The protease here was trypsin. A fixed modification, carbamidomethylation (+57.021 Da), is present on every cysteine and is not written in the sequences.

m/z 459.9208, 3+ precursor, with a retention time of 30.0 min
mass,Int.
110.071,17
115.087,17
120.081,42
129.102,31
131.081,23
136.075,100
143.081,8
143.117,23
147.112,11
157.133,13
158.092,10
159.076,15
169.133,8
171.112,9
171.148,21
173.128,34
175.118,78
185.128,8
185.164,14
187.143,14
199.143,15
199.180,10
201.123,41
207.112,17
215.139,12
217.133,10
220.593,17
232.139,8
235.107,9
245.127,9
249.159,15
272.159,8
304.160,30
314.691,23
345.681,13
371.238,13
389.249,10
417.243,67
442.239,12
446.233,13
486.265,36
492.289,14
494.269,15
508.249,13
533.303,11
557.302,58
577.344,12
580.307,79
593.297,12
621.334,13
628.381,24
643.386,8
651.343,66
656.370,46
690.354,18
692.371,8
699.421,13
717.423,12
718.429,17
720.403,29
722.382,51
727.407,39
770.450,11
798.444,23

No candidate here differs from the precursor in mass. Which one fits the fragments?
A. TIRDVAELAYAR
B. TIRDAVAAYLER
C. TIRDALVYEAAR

B - TIRDAVAAYLER.

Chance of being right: 99%
Peak identities: 115.087 [internal AA-28] | 136.075 [immonium Y] | 143.081 [internal AA] | 143.117 [internal AV-28] | 158.092 [y1-17] | 171.112 [internal AV] | 175.118 [y1] | 187.143 [a2] | 207.112 [internal AY-28] | 215.139 [b2] | 235.107 [internal AY] | 304.160 [y2] | 371.238 [b3] | 417.243 [y3] | 442.239 [internal RDAV] | 486.265 [b4] | 557.302 [b5] | 580.307 [y4] | 651.343 [y5] | 656.370 [b6] | 722.382 [y6] | 727.407 [b7] | 770.450 [a8] | 798.444 [b8]